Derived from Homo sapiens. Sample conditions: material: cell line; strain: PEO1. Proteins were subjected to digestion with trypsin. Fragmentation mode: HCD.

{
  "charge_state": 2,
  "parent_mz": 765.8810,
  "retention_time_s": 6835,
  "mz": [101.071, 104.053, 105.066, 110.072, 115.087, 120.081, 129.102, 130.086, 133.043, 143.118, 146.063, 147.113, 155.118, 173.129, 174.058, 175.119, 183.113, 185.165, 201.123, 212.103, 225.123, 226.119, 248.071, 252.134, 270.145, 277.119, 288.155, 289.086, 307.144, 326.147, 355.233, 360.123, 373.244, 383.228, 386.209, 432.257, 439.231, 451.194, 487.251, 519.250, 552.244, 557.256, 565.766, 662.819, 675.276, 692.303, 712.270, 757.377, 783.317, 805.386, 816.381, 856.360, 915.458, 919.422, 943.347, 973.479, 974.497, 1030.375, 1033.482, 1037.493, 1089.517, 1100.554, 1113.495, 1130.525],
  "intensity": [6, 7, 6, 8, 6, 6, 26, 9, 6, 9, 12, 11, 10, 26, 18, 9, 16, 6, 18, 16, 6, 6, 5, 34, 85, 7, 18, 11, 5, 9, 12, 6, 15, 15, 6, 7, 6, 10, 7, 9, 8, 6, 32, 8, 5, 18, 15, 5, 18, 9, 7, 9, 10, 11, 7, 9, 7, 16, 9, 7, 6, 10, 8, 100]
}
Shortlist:
- ISSIPNNLC[Carbamidomethyl]QEQK, probability 99%
Chemical formula: C63H107N19O23S
Calculated monoisotopic mass: 1529.7508 Da
Mass error: -2.2 ppm
Intensity explained: 55%
Organism: Homo sapiens
Neutral mass: 1529.747 Da
Stretches of unproven order: I1-S2, C9-Q12
Peak labels: 101.071 Imm-Q | 129.102 y1-H2O | 130.086 y1-NH3 | 133.043 Imm-C(cam) | 147.113 y1 | 173.129 a2 | 183.113 b2-H2O | 201.123 b2 | 212.103 int PN | 270.145 b3-H2O | 288.155 b3 | 326.147 int PNN | 383.228 b4-H2O | 439.231 int IPNN | 557.256 y9-NH3^2 | 565.766 y9^2 | 675.276 y5-NH3 | 692.303 y5 | 805.386 y6 | 919.422 y7 | 1033.482 y8 | 1113.495 y9-NH3 | 1130.525 y9